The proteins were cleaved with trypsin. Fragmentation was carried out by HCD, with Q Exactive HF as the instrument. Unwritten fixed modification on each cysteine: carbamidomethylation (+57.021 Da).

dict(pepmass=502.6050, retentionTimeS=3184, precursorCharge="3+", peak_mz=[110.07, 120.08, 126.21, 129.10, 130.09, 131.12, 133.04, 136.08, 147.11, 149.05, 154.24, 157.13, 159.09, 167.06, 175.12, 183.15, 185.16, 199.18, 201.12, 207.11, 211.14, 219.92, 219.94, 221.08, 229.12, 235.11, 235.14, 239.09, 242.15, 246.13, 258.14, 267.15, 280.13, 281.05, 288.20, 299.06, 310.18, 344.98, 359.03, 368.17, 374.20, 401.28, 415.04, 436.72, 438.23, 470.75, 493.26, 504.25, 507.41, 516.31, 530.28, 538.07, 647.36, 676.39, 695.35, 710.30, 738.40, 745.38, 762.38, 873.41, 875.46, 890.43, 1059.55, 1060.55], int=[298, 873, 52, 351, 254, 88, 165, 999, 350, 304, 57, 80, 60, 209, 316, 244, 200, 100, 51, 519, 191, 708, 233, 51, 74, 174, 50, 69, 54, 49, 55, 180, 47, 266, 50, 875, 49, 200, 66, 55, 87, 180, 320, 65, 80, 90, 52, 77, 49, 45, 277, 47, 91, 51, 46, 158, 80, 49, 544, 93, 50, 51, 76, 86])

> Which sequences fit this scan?
AYVIPSHVESLYK
Certainty: confident

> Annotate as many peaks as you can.
147.11 [y1], 310.18 [y2], 738.40 [y6], 875.46 [y7], 438.23 [y7++], 1059.55 [y9], 530.28 [y9++], 235.11 [b2], 129.10 [y1-H2O], 130.09 [y1-NH3], 493.26 [y4-NH3], 207.11 [a2], 110.07 [immonium H], 136.08 [immonium Y], 1060.55 [y9 13C]

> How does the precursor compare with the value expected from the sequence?
Referenced to the computed m/z of 502.6048, the error is +0.4 ppm.

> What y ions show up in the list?
y1, y2, y6, y7 and y9.

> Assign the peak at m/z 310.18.
The ion observed at m/z 310.18 is y2. It represents the last 2 residues (YK), charge 1+.